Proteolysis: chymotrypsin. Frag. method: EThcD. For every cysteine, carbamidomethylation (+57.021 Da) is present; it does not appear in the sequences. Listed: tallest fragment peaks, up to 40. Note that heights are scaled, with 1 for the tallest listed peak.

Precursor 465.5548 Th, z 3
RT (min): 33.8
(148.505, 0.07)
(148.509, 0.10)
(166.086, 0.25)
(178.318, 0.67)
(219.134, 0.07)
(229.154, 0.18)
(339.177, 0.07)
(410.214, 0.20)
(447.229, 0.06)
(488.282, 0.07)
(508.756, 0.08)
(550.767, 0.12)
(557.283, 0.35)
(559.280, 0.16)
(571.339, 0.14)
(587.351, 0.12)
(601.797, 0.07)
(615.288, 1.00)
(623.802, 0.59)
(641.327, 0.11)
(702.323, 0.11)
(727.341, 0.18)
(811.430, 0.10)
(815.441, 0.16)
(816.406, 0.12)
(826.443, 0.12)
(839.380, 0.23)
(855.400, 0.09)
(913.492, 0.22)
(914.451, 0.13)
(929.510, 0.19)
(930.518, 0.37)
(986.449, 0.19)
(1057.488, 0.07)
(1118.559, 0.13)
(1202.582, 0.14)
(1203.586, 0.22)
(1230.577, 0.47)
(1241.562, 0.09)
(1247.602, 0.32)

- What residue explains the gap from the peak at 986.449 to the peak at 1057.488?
  Peak-to-peak difference 71.039; matches alanine (A), residue mass 71.037.

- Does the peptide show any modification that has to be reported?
  No.

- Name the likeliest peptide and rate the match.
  {"HSPAFQHPPTEF": "99%"}

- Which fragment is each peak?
  m/z 166.086: y1
m/z 339.177: c3
m/z 410.214: c4
m/z 508.756: c9^2
m/z 550.767: b10^2
m/z 557.283: c5
m/z 559.280: c10^2
m/z 615.288: b11^2
m/z 623.802: c11^2
m/z 727.341: y6
m/z 839.380: z7
m/z 855.400: y7
m/z 986.449: z8
m/z 1057.488: z9
m/z 1241.562: z11

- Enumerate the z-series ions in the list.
  z7, z8, z9 and z11.

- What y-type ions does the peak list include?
  y1, y6 and y7.

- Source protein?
  Clusterin (CLU, P10909), residues 263 to 274.

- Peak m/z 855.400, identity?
  m/z 855.400 is y7: the last 7 residues (QHPPTEF), charge 1+.